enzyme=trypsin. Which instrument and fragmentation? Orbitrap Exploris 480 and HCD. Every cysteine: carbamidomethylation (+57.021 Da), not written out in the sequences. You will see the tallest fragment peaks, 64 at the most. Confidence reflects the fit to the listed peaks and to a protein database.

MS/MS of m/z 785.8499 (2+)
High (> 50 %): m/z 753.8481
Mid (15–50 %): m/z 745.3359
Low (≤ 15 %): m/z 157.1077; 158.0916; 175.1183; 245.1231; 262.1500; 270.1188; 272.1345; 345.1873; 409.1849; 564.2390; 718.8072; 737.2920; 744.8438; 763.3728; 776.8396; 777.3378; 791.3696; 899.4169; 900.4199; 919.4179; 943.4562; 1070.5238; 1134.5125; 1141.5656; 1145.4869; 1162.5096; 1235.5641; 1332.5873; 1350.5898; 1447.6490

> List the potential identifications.
RDYENLQQDM(+15.99)SR (0.99)

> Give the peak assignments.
[(157.1077, "y1-H2O"), (158.0916, "y1-NH3"), (175.1183, "y1"), (245.1231, "y2-NH3"), (262.1500, "y2"), (272.1345, "b2"), (345.1873, "y3-CH4SO"), (409.1849, "y3"), (564.2390, "b4"), (753.8481, "precursor-CH4SO²⁺"), (763.3728, "a6"), (776.8396, "precursor-H2O²⁺"), (777.3378, "precursor-NH3²⁺"), (791.3696, "b6"), (919.4179, "b7"), (943.4562, "y8-CH4SO"), (1134.5125, "a9"), (1145.4869, "b9-NH3"), (1162.5096, "b9"), (1235.5641, "y10-CH4SO"), (1350.5898, "y11-CH4SO")]

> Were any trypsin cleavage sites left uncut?
1 in total, after R1.

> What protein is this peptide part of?
Kinesin heavy chain (P21613, Doryteuthis pealeii), residues 459 to 470.